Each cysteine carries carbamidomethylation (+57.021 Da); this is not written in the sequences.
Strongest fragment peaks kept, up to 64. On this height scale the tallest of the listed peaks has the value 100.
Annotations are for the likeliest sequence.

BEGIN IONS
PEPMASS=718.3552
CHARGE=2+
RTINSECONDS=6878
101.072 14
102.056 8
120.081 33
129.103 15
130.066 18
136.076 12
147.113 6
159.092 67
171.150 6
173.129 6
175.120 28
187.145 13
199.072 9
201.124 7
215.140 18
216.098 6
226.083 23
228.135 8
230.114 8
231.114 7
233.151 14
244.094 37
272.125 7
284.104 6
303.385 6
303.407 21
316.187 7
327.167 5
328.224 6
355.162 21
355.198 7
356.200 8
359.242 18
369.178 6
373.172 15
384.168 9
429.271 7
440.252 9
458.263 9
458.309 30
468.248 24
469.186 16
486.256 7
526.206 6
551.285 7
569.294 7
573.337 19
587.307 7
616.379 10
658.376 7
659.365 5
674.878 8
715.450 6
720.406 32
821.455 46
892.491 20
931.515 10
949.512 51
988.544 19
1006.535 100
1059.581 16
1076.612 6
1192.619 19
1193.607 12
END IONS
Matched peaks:
mz,ion
175.120,y1
359.242,y3
458.309,y4
573.337,y5
720.406,y6
821.455,y7
892.491,y8
949.512,y9
1006.535,y10
1192.619,y11
244.094,b2
226.083,b2-H2O
469.186,b4-H2O
526.206,b5-H2O
102.056,a1
216.098,a2
230.114,GAT internal
120.081,imm(F)
159.092,imm(W)
Rank 1: ENWGGATFDVALR [near certain, 99%]
PTMs: none
Elemental formula: C64H94N18O20
Monoisotopic mass: 1434.6892 Da
Error: +4.6 ppm
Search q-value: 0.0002
Source protein: Pyruvate carboxylase (Pcb, Q0E9E2)
Residues: 624-636
Protein's organism: Drosophila melanogaster
Measured neutral mass: 1434.696 Da
Termini: one end was not made by the enzyme

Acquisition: The analysed material came from Drosophila melanogaster. Enzyme: trypsin. Acquired with HCD fragmentation.